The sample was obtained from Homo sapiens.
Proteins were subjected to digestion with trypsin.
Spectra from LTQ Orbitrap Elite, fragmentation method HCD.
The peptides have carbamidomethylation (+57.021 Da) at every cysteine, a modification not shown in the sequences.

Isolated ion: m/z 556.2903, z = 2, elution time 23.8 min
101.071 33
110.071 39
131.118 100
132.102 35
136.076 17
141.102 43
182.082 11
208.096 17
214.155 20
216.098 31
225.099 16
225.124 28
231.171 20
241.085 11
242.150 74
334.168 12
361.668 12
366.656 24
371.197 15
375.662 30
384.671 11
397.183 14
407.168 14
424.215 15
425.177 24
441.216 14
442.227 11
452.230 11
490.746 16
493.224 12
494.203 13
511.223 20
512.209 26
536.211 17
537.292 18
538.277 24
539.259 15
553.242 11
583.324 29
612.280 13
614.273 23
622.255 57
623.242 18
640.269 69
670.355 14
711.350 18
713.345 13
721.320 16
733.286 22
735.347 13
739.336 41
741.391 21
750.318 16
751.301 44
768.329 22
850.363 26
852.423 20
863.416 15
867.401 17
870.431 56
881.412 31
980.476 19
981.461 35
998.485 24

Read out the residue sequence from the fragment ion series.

Neutral precursor mass: 1110.566 Da, from m/z 556.2903 at charge 2+.

y series, read from the C-terminus, beginning at water plus a proton (19.018):
y1 132.102: +113.084 = L/I
y2 231.171: +99.069 = V
y? 583.324: +352.153 = residues left unassigned
y? 670.355: +87.031 = S
y? 741.391: +71.036 = A
y? 870.431: +129.040 = E
y? 998.485: +128.054 = Q
The last y ion falls 113.09 short of MH+, which corresponds to L/I

b fragments, read from the N-terminus, starting with one proton (1.007):
b2 242.150: +241.143 = a gap (could be L/I + Q, in either order)
b3 371.197: +129.047 = E
b4 442.227: +71.030 = A
b? 881.412: +439.185 = residues left unassigned
b? 980.476: +99.064 = V
The gap from the last b ion to the whole peptide (MH+, less water) is 113.09, which corresponds to L/I

Reading, N- to C-terminus: LQEAS[352.153 Da]VL (unresolved stretches are given as masses). Leu and Ile weigh the same, so both are written L.

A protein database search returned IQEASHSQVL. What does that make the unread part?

352.153 = HSQ (calculated 352.150)
Total: 1110.567 Da calculated, 1110.566 Da from the precursor.

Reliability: 0.99
Fragment matches: Q immonium 101.071, H immonium 110.071, y1 132.102, a2 214.155, b2-NH3 225.124, y2 231.171, b2 242.150, b3 371.197, b4-H2O 424.215, int. EASH 425.177, b8++ 441.216, b4 442.227, b9++ 490.746, y5 583.324, y6 670.355, b7-H2O 735.347, y7 741.391, y8-H2O 852.423, b8-H2O 863.416, y8 870.431, b8 881.412, b9 980.476, y9-NH3 981.461, y9 998.485